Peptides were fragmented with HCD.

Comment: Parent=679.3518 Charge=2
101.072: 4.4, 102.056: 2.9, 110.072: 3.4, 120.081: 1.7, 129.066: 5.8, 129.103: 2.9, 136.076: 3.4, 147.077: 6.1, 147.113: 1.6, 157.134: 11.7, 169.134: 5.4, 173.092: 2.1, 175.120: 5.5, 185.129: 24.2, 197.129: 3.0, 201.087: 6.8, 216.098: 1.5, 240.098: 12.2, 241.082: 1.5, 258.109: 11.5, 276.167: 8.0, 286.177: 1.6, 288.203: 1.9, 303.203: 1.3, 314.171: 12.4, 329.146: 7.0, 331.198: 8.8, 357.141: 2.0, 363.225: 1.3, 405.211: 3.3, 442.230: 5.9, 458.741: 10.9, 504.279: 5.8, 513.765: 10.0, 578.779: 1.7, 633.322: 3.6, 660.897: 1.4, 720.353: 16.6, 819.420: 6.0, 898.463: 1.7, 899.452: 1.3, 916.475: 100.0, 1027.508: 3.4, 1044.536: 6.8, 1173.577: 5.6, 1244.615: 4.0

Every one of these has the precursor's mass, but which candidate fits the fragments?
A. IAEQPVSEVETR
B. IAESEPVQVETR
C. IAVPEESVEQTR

Choose A, IAEQPVSEVETR.

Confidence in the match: 0.99
Assigned peaks: 101.072 imm. Q, 102.056 imm. E, 157.134 a2, 169.134 internal PV-CO, 173.092 internal AE-CO, 175.120 y1, 185.129 b2, 197.129 internal PV, 201.087 internal AE, 240.098 internal EQ-H2O, 258.109 internal EQ, 276.167 y2, 286.177 a3, 314.171 b3, 329.146 internal AEQ, 405.211 y3, 442.230 b4, 458.741 y8++, 504.279 y4, 513.765 y9-H2O++, 578.779 y10-NH3++, 633.322 y5, 720.353 y6, 819.420 y7, 898.463 y8-H2O, 899.452 y8-NH3, 916.475 y8, 1027.508 y9-NH3, 1044.536 y9, 1173.577 y10, 1244.615 y11